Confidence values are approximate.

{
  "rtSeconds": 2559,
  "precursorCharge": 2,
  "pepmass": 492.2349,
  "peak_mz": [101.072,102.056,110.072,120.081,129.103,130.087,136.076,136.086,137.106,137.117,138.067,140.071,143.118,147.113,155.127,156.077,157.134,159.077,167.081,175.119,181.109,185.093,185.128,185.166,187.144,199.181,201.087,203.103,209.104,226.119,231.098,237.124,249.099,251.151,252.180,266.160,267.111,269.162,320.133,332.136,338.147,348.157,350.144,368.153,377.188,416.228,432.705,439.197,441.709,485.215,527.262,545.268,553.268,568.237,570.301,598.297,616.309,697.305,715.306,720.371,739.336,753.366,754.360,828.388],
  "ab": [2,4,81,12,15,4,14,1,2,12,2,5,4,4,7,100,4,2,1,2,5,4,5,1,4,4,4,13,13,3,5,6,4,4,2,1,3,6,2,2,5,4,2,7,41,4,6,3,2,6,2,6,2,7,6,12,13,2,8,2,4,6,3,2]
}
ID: TEHAEFLH (very strong, 99%)
Mass error: +4.5 ppm | Backbone bonds with an ion: 7 of 7 | Organism: Homo sapiens | Observed mass: 982.455 Da
Peak assignments:
102.056,immonium E
110.072,immonium H
120.081,immonium F
138.067,y1-H2O
156.077,y1
181.109,internal-HA-CO
201.087,internal-AE
203.103,a2
209.104,internal-HA
231.098,b2
249.099,internal-EH-H2O
251.151,y2-H2O
267.111,internal-EH
269.162,y2
320.133,internal-EHA-H2O
338.147,internal-EHA
348.157,internal-AEF
350.144,b3-H2O
368.153,b3
377.188,y6++
416.228,y3
432.705,y7-H2O++
439.197,b4
441.709,y7++
485.215,internal-HAEF
527.262,y4-H2O
545.268,y4
568.237,b5
598.297,y5-H2O
616.309,y5
715.306,b6
753.366,y6
828.388,b7

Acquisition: Source species: Homo sapiens. Experimental condition: material: formalin-fixed paraffin-embedded tumor tissue; clinical group: diffuse large B-cell lymphoma; mixed: patient tumor and super-SILAC cell line standard; extract: tryptic peptides, strong anion exchange fractionation. Which fragmentation method? HCD.